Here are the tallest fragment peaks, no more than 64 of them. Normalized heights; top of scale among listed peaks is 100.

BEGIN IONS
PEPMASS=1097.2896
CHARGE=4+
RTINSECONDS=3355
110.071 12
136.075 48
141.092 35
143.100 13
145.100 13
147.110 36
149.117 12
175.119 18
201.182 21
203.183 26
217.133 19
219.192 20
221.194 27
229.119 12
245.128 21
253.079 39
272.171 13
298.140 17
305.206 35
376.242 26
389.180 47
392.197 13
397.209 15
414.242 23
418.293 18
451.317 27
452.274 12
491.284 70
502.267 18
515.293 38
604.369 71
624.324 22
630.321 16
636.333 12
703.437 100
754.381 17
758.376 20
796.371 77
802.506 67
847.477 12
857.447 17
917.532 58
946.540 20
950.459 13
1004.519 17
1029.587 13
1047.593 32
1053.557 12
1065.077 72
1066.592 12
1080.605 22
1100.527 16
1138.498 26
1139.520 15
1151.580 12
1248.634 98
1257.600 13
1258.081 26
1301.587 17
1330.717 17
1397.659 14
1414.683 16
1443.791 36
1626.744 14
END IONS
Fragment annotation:
imm Y	136.08
y1	175.12
int PAE	298.14
int PFF	392.20
int PAEV	397.21
y4	414.24
b1	452.27
b2-H2O	491.28
y5	515.29
b3	624.32
y6	630.32
y7	758.38
b5	796.37
y8	857.45
b7	950.46
y9	1004.52
b9	1138.50
y10	1151.58
y11	1248.63
b20(2+)	1257.60
b10	1301.59
b11-NH3	1397.66
b11	1414.68
b13	1626.74
Potential peptides: {"[+304.2054]-FGN[+0.9840]GDPGMGYIPDWRPAVYDPAEVEVPFFVQDTPAAR": 0.95}
Elemental formula: C195[13C]7H289N48[15N]O59S | Theoretical neutral mass: 4385.1046 Da | Precursor mass error: +5.6 ppm | Backbone bonds with an ion: 18 of 36 | From protein: Sulfatase N-terminal domain-containing protein (C7M84_000179, A0A423TX87) | Observed mass: 4385.129 Da | Residues whose order the peaks leave open: G2-N3, G4-D5, P6-G7, M8-G9, P12-D13, W14-D20, P21-V26, P34-A36

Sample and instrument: Sample species: Penaeus vannamei. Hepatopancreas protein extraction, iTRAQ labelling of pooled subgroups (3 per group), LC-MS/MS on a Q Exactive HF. Sample details: material: hepatopancreas; treatment: white spot syndrome virus infection; time: 12 h post infection. The peptides come from proteins digested with trypsin. The instrument used was Q Exactive HF.